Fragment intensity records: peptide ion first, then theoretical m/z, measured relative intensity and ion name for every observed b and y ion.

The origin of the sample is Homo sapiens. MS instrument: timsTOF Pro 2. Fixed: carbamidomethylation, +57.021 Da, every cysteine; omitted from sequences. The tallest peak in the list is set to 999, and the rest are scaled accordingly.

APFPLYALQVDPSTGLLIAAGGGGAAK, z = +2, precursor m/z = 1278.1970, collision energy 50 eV
(346.21, 724) <y4>,
(526.30, 812) <b5>,
(659.35, 699) <y9>,
(760.40, 999) <b7>,
(1215.64, 137) <b11>,
(1340.75, 487) <y16>,
(1455.78, 125) <y17>

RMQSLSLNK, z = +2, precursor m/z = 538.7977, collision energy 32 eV
(261.16, 999) <y2>,
(288.15, 258) <b2>,
(416.21, 195) <b3>,
(461.27, 343) <y4>,
(503.24, 648) <b4>,
(574.36, 172) <y5>,
(616.32, 211) <b5>,
(661.39, 390) <y6>,
(703.36, 663) <b6>,
(789.45, 78) <y7>,
(816.44, 78) <b7>,
(920.49, 78) <y8>,
(930.48, 78) <b8>

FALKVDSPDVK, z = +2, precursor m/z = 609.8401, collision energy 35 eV
(246.18, 314) <y2>,
(332.20, 143) <b3>,
(458.26, 314) <y4>,
(460.29, 557) <b4>,
(545.29, 157) <y5>,
(559.36, 956) <b5>,
(660.32, 999) <y6>,
(674.39, 828) <b6>,
(759.39, 956) <y7>,
(761.42, 942) <b7>,
(887.48, 143) <y8>,
(973.50, 143) <b9>,
(1000.57, 157) <y9>,
(1071.60, 357) <y10>

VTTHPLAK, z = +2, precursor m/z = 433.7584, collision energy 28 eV
(218.15, 72) <y2>,
(331.23, 228) <y3>,
(428.29, 999) <y4>,
(439.23, 69) <b4>,
(536.28, 32) <b5>,
(565.35, 168) <y5>,
(649.37, 35) <b6>,
(666.39, 138) <y6>,
(720.40, 44) <b7>,
(767.44, 245) <y7>

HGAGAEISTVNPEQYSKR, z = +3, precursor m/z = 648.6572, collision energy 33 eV
(266.12, 516) <b3>,
(323.15, 278) <b4>,
(341.19, 349) <y5++>,
(362.17, 587) <b8++>,
(390.25, 611) <y3>,
(394.18, 262) <b5>,
(454.24, 769) <y7++>,
(462.23, 380) <b10++>,
(511.26, 619) <y8++>,
(523.23, 999) <b6>,
(553.31, 254) <y4>,
(611.31, 468) <y10++>,
(636.31, 349) <b7>,
(681.37, 301) <y5>,
(711.37, 198) <y12++>,
(723.34, 87) <b8>,
(810.41, 87) <y6>,
(811.41, 325) <y14++>,
(824.39, 602) <b9>,
(903.95, 428) <y17++>,
(907.46, 420) <y7>,
(923.46, 365) <b10>,
(1021.51, 587) <y8>,
(1037.50, 301) <b11>,
(1120.57, 317) <y9>,
(1221.62, 87) <y10>,
(1308.65, 166) <y11>

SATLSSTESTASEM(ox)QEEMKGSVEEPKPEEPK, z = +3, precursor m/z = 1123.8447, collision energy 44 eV
(373.21, 817) <y3>,
(460.24, 885) <b5>,
(824.45, 999) <y7>,
(1082.54, 273) <y9>,
(1123.51, 250) <b12>,
(1124.01, 591) <y19++>,
(1203.05, 227) <y21++>,
(1297.09, 500) <y23++>,
(1455.65, 227) <y26++>,
(1499.16, 931) <y27++>

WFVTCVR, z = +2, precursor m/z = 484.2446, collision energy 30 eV
(274.19, 100) <y2>,
(334.15, 96) <b2>,
(434.22, 265) <y3>,
(535.27, 999) <y4>,
(634.33, 911) <y5>,
(781.40, 672) <y6>

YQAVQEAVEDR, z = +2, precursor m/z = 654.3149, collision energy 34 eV
(290.15, 205) <y2>,
(292.13, 368) <b2>,
(363.17, 590) <b3>,
(419.19, 608) <y3>,
(462.23, 561) <b4>,
(518.26, 164) <y4>,
(589.29, 345) <y5>,
(590.29, 187) <b5>,
(718.34, 327) <y6>,
(719.34, 298) <b6>,
(846.40, 538) <y7>,
(889.44, 70) <b8>,
(945.46, 818) <y8>,
(1016.50, 999) <y9>,
(1018.48, 263) <b9>

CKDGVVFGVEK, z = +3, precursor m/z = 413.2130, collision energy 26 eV
(276.16, 404) <y2>,
(290.16, 262) <y5++>,
(375.22, 141) <y3>,
(404.16, 444) <b3>,
(432.25, 999) <y4>,
(461.18, 212) <b4>,
(560.25, 858) <b5>,
(579.31, 747) <y5>,
(659.32, 585) <b6>,
(678.38, 121) <y6>

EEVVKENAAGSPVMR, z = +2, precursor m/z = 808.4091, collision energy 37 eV
(358.16, 816) <b3>,
(457.23, 183) <b4>,
(589.31, 166) <y5>,
(646.33, 483) <y6>,
(714.37, 333) <b6>,
(717.37, 183) <y7>,
(788.41, 882) <y8>,
(899.45, 633) <b8>,
(902.45, 999) <y9>,
(970.48, 383) <b9>,
(1027.51, 533) <b10>,
(1031.49, 233) <y10>,
(1114.54, 616) <b11>,
(1258.66, 183) <y12>,
(1357.73, 166) <y13>,
(1441.70, 450) <b14>

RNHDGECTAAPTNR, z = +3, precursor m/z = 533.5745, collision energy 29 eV
(355.15, 999) <b6++>,
(435.17, 532) <b7++>,
(445.71, 330) <y8++>,
(485.69, 779) <b8++>,
(487.26, 321) <y4>,
(629.34, 312) <y6>,
(709.30, 449) <b6>,
(730.38, 312) <y7>

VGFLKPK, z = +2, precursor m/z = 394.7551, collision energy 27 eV
(244.17, 333) <y2>,
(372.26, 999) <y3>,
(485.34, 745) <y4>,
(632.41, 714) <y5>,
(689.43, 951) <y6>